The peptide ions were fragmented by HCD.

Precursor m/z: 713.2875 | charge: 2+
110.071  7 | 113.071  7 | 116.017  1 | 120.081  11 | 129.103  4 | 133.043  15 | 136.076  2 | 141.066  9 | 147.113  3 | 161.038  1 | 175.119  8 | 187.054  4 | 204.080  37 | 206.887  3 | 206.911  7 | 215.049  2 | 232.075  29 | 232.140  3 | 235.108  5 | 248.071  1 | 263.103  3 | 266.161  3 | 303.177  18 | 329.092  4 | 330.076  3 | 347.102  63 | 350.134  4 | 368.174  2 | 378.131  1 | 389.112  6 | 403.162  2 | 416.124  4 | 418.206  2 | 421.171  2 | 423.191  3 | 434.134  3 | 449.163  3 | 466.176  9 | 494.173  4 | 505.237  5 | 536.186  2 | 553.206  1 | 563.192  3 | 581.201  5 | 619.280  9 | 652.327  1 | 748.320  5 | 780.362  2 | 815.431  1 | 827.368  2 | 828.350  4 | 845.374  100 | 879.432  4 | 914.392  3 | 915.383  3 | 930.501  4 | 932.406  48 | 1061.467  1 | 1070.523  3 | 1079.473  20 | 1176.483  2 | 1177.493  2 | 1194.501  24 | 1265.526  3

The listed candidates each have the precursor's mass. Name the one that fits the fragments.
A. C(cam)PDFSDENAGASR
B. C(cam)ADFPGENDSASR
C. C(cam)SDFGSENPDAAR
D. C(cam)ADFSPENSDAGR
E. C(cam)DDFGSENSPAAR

(D)

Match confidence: near certain, 99%
Peaks accounted for: 120.08 [imm. F] | 133.04 [a1] | 175.12 [y1] | 204.08 [a2] | 232.08 [b2] | 232.14 [y2] | 235.11 [int FS] | 263.10 [int DF] | 303.18 [y3] | 329.09 [b3-H2O] | 347.10 [b3] | 350.13 [int DFS] | 418.21 [y4] | 421.17 [int ADFS] | 423.19 [y8²⁺] | 466.18 [a4] | 494.17 [b4] | 505.24 [y5] | 553.21 [a5] | 563.19 [b5-H2O] | 581.20 [b5] | 619.28 [y6] | 748.32 [y7] | 827.37 [y8-H2O] | 828.35 [y8-NH3] | 845.37 [y8] | 914.39 [y9-H2O] | 915.38 [y9-NH3] | 932.41 [y9] | 1061.47 [y10-H2O] | 1079.47 [y10] | 1176.48 [y11-H2O] | 1177.49 [y11-H2O 13C] | 1194.50 [y11]